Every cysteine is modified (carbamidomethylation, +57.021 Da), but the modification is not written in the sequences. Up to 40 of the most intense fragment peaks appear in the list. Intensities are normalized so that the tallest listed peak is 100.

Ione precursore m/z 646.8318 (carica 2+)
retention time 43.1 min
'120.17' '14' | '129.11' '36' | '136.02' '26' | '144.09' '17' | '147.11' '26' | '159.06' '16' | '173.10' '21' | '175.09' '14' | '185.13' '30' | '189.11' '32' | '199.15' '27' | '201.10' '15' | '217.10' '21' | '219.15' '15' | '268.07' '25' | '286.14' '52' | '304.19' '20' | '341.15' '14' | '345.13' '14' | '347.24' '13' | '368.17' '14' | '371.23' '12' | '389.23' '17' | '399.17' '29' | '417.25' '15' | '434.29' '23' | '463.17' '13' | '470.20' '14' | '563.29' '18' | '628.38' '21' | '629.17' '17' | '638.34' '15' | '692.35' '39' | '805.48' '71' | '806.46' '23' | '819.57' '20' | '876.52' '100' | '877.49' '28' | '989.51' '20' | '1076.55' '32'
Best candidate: DTSLALEESSLK
Confidence in the match: 99%
Modifications: none; Formula: C54H93N13O23; Calculated mass: 1291.6507 Da; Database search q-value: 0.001; Protein: Protein Daple (Ccdc88c, Q6VGS5); Protein positions: 484-495; Species: Mus musculus; Order taken from the database: D1-T2, S10-L11
Fragment ions:
  876.52 y8
  805.48 y7
  286.14 b3-H2O
  692.35 y6
  129.11 y1-H2O
  189.11 a2
  1076.55 y10
  399.17 b4-H2O
  877.49 y8 M+1
  199.15 b2-H2O
  147.11 y1
  806.46 y7 M+1
  434.29 y4
  217.10 b2
  989.51 y9
  304.19 b3
  563.29 y5
  389.23 a4
  417.25 b4
  470.20 b5-H2O
  347.24 y3

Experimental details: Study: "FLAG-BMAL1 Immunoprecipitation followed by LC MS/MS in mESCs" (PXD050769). Sample origin: Mus musculus. Experimental condition: strain: embryonic stem cells; material: nuclear extract; genotype: FLAG-BMAL1 expressing; treatment: anti-FLAG immunoprecipitation; extract: anti-FLAG pull-down, on-bead tryptic digest. The digest was prepared with trypsin. Acquired on LTQ Orbitrap with HCD. Fragments were measured at unit resolution, so match them within 0.5 m/z.